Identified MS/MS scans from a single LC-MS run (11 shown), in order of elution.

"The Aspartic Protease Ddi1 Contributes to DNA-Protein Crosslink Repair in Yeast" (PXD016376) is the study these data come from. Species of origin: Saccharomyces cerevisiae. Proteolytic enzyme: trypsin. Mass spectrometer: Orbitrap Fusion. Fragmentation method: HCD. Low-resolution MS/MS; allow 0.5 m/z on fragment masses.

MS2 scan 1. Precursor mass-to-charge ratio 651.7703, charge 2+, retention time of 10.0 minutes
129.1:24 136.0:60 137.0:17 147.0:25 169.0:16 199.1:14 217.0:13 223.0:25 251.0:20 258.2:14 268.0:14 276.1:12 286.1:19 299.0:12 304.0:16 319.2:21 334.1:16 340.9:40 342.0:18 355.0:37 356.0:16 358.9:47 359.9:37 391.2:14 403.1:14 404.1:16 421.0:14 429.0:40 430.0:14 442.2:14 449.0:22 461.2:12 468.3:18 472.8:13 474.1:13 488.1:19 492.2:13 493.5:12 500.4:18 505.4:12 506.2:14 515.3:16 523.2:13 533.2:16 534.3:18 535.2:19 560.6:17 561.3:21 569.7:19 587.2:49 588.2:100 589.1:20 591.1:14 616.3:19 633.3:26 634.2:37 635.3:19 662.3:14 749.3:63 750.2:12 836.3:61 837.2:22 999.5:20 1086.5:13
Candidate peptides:
* ESSYSSEEQEK | 0.99
Modified residues: none; Monoisotopic mass: 1301.5259 Da; Backbone bonds with an ion: 9 of 10; Neutral mass: 1301.526 Da
Fragment annotation:
| m/z | ion |
|---|---|
| 129.1 | y1-H2O |
| 136.0 | imm(Y) |
| 147.0 | y1 |
| 199.1 | b2-H2O |
| 217.0 | b2 |
| 258.2 | y2-H2O |
| 276.1 | y2 or a3 |
| 286.1 | b3-H2O |
| 304.0 | b3 |
| 404.1 | y3 |
| 449.0 | b4-H2O |
| 500.4 | y8²⁺ |
| 533.2 | y4 |
| 587.2 | y10²⁺ |
| 662.3 | y5 |
| 749.3 | y6 |
| 750.2 | y6 M+1 |
| 836.3 | y7 |
| 837.2 | y7 M+1 |
| 999.5 | y8 |
| 1086.5 | y9 |

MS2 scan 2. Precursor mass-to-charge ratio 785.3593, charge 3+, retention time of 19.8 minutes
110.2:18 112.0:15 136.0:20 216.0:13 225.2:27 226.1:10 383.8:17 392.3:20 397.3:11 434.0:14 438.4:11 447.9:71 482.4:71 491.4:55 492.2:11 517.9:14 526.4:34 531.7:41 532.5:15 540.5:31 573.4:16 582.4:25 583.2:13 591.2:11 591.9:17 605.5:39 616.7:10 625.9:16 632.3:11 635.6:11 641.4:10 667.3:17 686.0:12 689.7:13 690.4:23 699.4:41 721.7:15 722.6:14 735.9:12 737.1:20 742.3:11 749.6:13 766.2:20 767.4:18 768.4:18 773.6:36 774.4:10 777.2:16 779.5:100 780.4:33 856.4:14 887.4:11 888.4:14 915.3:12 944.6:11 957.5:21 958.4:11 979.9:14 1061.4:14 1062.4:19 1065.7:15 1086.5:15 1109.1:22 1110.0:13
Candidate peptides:
* HSFQEHQSVTSETNTDEHIK | 0.99
Modified residues: none; Monoisotopic mass: 2353.0571 Da; Backbone bonds with an ion: 13 of 19; Neutral mass: 2353.056 Da
Fragment annotation:
| m/z | ion |
|---|---|
| 225.2 | b2 |
| 383.8 | b6²⁺ |
| 397.3 | y3 |
| 447.9 | b7²⁺ |
| 491.4 | b8²⁺ |
| 526.4 | y4 |
| 582.4 | b10-H2O²⁺ |
| 591.2 | b10²⁺ |
| 625.9 | b11-H2O²⁺ |
| 641.4 | y5 |
| 690.4 | b12-H2O²⁺ |
| 699.4 | b12²⁺ |
| 742.3 | y6 |
| 766.2 | b6 |
| 779.5 | precursor-H2O³⁺ |
| 856.4 | y7 |
| 915.3 | b16²⁺ |
| 957.5 | y8 |
| 958.4 | y8 M+1 |
| 979.9 | b17²⁺ |
| 1062.4 | b9-H2O |
| 1065.7 | y18²⁺ |
| 1086.5 | y9 |
| 1109.1 | y19²⁺ |

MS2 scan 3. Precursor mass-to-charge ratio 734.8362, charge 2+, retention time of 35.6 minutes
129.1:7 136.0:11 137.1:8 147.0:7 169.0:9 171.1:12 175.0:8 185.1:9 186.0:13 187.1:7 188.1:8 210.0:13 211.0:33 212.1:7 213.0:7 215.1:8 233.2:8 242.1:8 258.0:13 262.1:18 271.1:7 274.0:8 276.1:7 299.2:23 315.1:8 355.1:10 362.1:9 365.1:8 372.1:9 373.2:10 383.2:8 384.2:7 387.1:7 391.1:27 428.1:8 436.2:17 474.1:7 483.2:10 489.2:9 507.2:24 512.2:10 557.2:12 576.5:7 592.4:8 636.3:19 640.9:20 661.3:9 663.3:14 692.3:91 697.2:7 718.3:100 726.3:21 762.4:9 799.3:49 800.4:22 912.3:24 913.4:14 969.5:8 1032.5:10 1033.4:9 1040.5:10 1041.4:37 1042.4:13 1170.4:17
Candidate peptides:
* IGQEELYEAC(+57.02)EK | 0.99
Modified residues: carbamidomethylation on C10; Monoisotopic mass: 1467.6552 Da; Backbone bonds with an ion: 10 of 11; Neutral mass: 1467.658 Da
Fragment annotation:
| m/z | ion |
|---|---|
| 129.1 | y1-H2O |
| 136.0 | imm(Y) |
| 147.0 | y1 |
| 171.1 | b2 |
| 271.1 | a3 |
| 276.1 | y2 |
| 299.2 | b3 |
| 428.1 | b4 |
| 436.2 | y3 |
| 489.2 | y4-H2O |
| 507.2 | y4 |
| 557.2 | b5 |
| 636.3 | y5 |
| 640.9 | y10-H2O²⁺ |
| 799.3 | y6 |
| 800.4 | y6 M+1 |
| 912.3 | y7 |
| 913.4 | y7 M+1 |
| 1041.4 | y8 |
| 1042.4 | y8 M+1 |
| 1170.4 | y9 |

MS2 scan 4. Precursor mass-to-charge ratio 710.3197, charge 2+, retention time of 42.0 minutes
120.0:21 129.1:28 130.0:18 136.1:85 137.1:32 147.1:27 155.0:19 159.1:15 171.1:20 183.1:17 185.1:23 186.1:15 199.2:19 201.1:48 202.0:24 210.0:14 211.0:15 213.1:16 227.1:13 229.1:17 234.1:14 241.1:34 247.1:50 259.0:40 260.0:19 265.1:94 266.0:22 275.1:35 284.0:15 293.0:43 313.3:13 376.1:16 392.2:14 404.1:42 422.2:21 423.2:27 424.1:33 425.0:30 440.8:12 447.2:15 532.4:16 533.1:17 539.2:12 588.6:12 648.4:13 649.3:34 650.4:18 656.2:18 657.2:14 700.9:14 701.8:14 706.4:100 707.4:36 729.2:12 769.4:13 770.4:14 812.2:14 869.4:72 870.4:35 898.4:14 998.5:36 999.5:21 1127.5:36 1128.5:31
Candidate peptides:
* EYEEYGPEYIK | 0.99
Modified residues: none; Monoisotopic mass: 1418.6242 Da; Backbone bonds with an ion: 7 of 10; Neutral mass: 1418.625 Da
Fragment annotation:
| m/z | ion |
|---|---|
| 129.1 | y1-H2O |
| 136.1 | imm(Y) |
| 147.1 | y1 |
| 265.1 | a2 |
| 275.1 | b2-H2O |
| 293.0 | b2 |
| 404.1 | b3-H2O |
| 422.2 | b3 |
| 423.2 | y3 |
| 533.1 | b4-H2O |
| 649.3 | y5 |
| 650.4 | y5 M+1 |
| 706.4 | y6 |
| 707.4 | y6 M+1 |
| 869.4 | y7 |
| 870.4 | y7 M+1 |
| 998.5 | y8 |
| 999.5 | y8 M+1 |
| 1127.5 | y9 |
| 1128.5 | y9 M+1 |

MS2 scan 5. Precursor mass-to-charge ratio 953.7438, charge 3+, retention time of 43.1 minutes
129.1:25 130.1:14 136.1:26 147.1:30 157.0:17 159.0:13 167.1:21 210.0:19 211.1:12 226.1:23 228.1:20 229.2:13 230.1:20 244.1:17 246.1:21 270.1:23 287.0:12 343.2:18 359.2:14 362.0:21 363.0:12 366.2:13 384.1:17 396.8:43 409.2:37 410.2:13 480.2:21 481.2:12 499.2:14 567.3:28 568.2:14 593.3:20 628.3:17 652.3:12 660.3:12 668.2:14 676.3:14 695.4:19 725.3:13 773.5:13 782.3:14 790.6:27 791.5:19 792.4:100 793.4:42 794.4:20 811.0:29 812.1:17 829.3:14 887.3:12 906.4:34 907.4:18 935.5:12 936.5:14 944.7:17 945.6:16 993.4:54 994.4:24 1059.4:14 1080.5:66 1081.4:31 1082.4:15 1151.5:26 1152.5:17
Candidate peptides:
* GVLNDENSDDYDNEGAASSNPQSAYVK | 0.99
Modified residues: none; Monoisotopic mass: 2858.2115 Da; Backbone bonds with an ion: 17 of 26; Neutral mass: 2858.210 Da
Fragment annotation:
| m/z | ion |
|---|---|
| 129.1 | a2 or y1-H2O |
| 136.1 | imm(Y) |
| 147.1 | y1 |
| 157.0 | b2 |
| 228.1 | y2-H2O |
| 246.1 | y2 |
| 270.1 | b3 |
| 384.1 | b4 |
| 396.8 | y7²⁺ |
| 409.2 | y3 |
| 410.2 | y3 M+1 |
| 480.2 | y4 |
| 499.2 | b5 |
| 567.3 | y5 |
| 568.2 | y5 M+1 |
| 628.3 | b6 |
| 695.4 | y6 |
| 725.3 | b7-NH3 |
| 792.4 | y7 |
| 793.4 | y7 M+1 |
| 829.3 | b8 |
| 906.4 | y8 |
| 907.4 | y8 M+1 |
| 993.4 | y9 |
| 994.4 | y9 M+1 |
| 1059.4 | b10 or y20²⁺ |
| 1080.5 | y10 |
| 1081.4 | y10 M+1 |
| 1151.5 | y11 |
| 1152.5 | y11 M+1 |

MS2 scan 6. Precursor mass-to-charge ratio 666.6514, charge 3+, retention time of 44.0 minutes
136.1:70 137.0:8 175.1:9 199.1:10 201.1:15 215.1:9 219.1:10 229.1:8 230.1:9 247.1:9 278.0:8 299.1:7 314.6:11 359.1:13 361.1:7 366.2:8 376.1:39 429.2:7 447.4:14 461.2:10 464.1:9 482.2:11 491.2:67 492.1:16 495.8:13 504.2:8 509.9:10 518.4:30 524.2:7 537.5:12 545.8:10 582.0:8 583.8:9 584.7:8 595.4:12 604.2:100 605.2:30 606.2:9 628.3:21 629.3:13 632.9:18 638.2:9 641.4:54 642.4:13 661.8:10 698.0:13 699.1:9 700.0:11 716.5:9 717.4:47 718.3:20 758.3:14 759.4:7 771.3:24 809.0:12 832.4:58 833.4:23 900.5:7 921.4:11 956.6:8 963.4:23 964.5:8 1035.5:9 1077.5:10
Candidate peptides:
* TKHDLYYNMDILDSNR | 0.99
Modified residues: none; Monoisotopic mass: 1996.9313 Da; Backbone bonds with an ion: 11 of 15; Neutral mass: 1996.932 Da
Fragment annotation:
| m/z | ion |
|---|---|
| 136.1 | imm(Y) |
| 175.1 | y1 |
| 230.1 | b2 |
| 359.1 | y3-NH3 or y6²⁺ |
| 376.1 | y3 |
| 461.2 | b7²⁺ |
| 482.2 | b4 or y8²⁺ |
| 491.2 | y4 |
| 492.1 | y4 M+1 |
| 518.4 | b8²⁺ |
| 583.8 | b9²⁺ |
| 595.4 | b5 |
| 604.2 | y5 |
| 605.2 | y5 M+1 |
| 641.4 | b10²⁺ |
| 698.0 | b11²⁺ |
| 717.4 | y6 |
| 718.3 | y6 M+1 |
| 758.3 | b6 |
| 832.4 | y7 |
| 833.4 | y7 M+1 |
| 921.4 | b7 |
| 963.4 | y8 |
| 964.5 | y8 M+1 |
| 1035.5 | b8 |
| 1077.5 | y9 |

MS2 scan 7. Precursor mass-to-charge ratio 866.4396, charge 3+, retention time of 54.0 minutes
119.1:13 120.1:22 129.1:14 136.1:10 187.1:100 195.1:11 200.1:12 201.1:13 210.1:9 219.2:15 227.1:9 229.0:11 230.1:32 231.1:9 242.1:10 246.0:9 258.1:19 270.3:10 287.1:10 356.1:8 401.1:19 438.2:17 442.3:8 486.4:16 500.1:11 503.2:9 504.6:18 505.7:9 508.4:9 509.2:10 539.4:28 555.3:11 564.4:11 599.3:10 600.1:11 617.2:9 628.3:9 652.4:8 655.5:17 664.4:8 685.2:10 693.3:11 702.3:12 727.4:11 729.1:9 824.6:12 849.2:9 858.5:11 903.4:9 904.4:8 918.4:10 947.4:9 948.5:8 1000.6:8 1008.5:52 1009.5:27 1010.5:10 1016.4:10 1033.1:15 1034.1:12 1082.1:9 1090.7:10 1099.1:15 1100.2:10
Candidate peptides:
* TQGNPEYLIMNINTPSTATIGPHK | 0.90
Modified residues: none; Monoisotopic mass: 2596.2955 Da; Backbone bonds with an ion: 10 of 23; Neutral mass: 2596.297 Da
Fragment annotation:
| m/z | ion |
|---|---|
| 129.1 | y1-H2O |
| 136.1 | imm(Y) |
| 230.1 | b2 |
| 287.1 | b3 |
| 401.1 | b4 |
| 438.2 | y4 |
| 555.3 | y11²⁺ |
| 599.3 | a6 |
| 652.4 | y6 |
| 824.6 | y8 |
| 903.4 | b8 |
| 1008.5 | y10 |
| 1009.5 | y10 M+1 |
| 1016.4 | b9 |
| 1099.1 | y20²⁺ |

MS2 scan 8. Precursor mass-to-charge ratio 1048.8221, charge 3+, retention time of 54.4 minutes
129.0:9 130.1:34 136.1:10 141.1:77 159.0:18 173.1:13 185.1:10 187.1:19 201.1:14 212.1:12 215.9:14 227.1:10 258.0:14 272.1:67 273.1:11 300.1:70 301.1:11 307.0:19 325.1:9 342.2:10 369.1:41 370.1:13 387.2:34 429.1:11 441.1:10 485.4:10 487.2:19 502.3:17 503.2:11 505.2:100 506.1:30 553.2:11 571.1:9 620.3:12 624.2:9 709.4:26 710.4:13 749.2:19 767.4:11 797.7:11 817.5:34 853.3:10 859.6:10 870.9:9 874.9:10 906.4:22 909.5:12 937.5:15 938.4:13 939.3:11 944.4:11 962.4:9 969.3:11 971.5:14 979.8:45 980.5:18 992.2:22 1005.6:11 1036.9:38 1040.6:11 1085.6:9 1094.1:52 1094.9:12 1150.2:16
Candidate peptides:
* IWSLDGSSLNNPNIALNNNDKDEDPTC(+57.02)K | 0.90
Modified residues: carbamidomethylation on C27; Monoisotopic mass: 3143.4466 Da; Backbone bonds with an ion: 11 of 27; Neutral mass: 3143.444 Da
Fragment annotation:
| m/z | ion |
|---|---|
| 129.0 | y1-H2O |
| 159.0 | imm(W) |
| 272.1 | a2 |
| 300.1 | b2 |
| 307.0 | y2 |
| 369.1 | b3-H2O |
| 370.1 | b3-H2O M+1 |
| 387.2 | b3 |
| 505.2 | y4 |
| 506.1 | y4 M+1 |
| 620.3 | y5 |
| 749.2 | y6 |
| 817.5 | y14²⁺ |
| 962.4 | b18²⁺ |
| 979.8 | y17²⁺ |
| 1036.9 | y18²⁺ |
| 1150.2 | y20²⁺ |

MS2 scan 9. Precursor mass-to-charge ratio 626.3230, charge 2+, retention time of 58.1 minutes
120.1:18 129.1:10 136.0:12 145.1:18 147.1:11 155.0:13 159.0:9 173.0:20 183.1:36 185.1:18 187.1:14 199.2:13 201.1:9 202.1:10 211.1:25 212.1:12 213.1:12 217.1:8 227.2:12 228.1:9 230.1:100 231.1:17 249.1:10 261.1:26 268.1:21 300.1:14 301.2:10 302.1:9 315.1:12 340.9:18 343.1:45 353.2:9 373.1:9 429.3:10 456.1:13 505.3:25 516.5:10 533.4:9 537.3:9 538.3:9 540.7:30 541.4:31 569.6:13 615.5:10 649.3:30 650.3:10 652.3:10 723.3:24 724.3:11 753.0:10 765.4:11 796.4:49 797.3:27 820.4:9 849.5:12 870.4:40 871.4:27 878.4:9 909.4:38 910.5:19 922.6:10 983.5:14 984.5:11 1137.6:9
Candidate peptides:
* DNIIFGSPFNK | 0.99
Modified residues: none; Monoisotopic mass: 1250.6295 Da; Backbone bonds with an ion: 7 of 10; Neutral mass: 1250.631 Da
Fragment annotation:
| m/z | ion |
|---|---|
| 120.1 | imm(F) |
| 129.1 | y1-H2O |
| 147.1 | y1 |
| 202.1 | a2 |
| 213.1 | b2-NH3 |
| 230.1 | b2 |
| 261.1 | y2 |
| 315.1 | a3 |
| 343.1 | b3 |
| 456.1 | b4 |
| 505.3 | y4 |
| 649.3 | y6 |
| 650.3 | y6 M+1 |
| 796.4 | y7 |
| 797.3 | y7 M+1 |
| 909.4 | y8 |
| 910.5 | y8 M+1 |

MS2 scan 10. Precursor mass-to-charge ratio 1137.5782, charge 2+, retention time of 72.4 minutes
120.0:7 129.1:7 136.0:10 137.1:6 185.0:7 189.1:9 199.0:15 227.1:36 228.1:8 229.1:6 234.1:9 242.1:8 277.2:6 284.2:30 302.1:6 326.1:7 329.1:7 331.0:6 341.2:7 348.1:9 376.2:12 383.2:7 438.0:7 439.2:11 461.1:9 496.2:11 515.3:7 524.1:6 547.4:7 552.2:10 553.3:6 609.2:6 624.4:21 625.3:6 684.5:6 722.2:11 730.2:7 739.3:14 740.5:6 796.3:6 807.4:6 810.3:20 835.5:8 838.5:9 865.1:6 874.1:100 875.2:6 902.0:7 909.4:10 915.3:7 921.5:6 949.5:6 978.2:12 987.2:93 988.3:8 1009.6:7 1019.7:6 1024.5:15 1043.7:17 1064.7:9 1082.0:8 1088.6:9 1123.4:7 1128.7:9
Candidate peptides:
* STLPEPDLGLNLDVADYINSK | 0.99
Modified residues: none; Monoisotopic mass: 2273.1427 Da; Backbone bonds with an ion: 12 of 20; Neutral mass: 2273.142 Da
Fragment annotation:
| m/z | ion |
|---|---|
| 129.1 | y1-H2O |
| 136.0 | imm(Y) |
| 189.1 | b2 |
| 234.1 | y2 |
| 284.2 | b3-H2O |
| 302.1 | b3 |
| 331.0 | y3-NH3 |
| 348.1 | y3 |
| 461.1 | y4 |
| 624.4 | y5 |
| 625.3 | b6 |
| 722.2 | b7-H2O or y6-NH3 |
| 739.3 | y6 |
| 810.3 | y7 |
| 835.5 | b8-H2O |
| 874.1 | y16²⁺ |
| 909.4 | y8 |
| 987.2 | y18²⁺ |
| 1024.5 | y9 |
| 1043.7 | y19²⁺ |
| 1128.7 | precursor-H2O²⁺ |

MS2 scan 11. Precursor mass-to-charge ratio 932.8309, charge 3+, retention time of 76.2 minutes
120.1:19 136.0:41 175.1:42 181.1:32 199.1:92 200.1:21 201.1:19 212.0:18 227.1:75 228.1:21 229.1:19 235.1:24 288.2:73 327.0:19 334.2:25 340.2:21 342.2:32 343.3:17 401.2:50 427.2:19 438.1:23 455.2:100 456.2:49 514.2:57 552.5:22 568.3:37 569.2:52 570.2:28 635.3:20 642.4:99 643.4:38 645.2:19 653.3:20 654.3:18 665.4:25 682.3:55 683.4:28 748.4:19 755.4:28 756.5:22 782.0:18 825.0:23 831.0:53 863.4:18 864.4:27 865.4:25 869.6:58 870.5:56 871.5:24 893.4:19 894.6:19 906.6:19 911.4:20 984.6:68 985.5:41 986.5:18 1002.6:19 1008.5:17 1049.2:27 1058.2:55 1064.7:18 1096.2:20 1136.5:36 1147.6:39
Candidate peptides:
* LLLDLNPNDQPTLSDYDNIQLLLR | 0.99
Modified residues: none; Monoisotopic mass: 2795.4705 Da; Backbone bonds with an ion: 17 of 23; Neutral mass: 2795.471 Da
Fragment annotation:
| m/z | ion |
|---|---|
| 136.0 | imm(Y) |
| 175.1 | y1 |
| 199.1 | a2 |
| 227.1 | b2 |
| 288.2 | y2 |
| 340.2 | b3 |
| 401.2 | y3 |
| 455.2 | b4 |
| 514.2 | y4 |
| 568.3 | b5 |
| 642.4 | y5 |
| 643.4 | y5 M+1 |
| 665.4 | b6-NH3 |
| 682.3 | b6 |
| 683.4 | b6 M+1 |
| 755.4 | y6 |
| 831.0 | y14²⁺ |
| 869.6 | y7 |
| 893.4 | b8 |
| 984.6 | y8 |
| 985.5 | y8 M+1 |
| 1008.5 | b9 |
| 1049.2 | y18-H2O²⁺ |
| 1058.2 | y18²⁺ |
| 1136.5 | b10 |
| 1147.6 | y9 |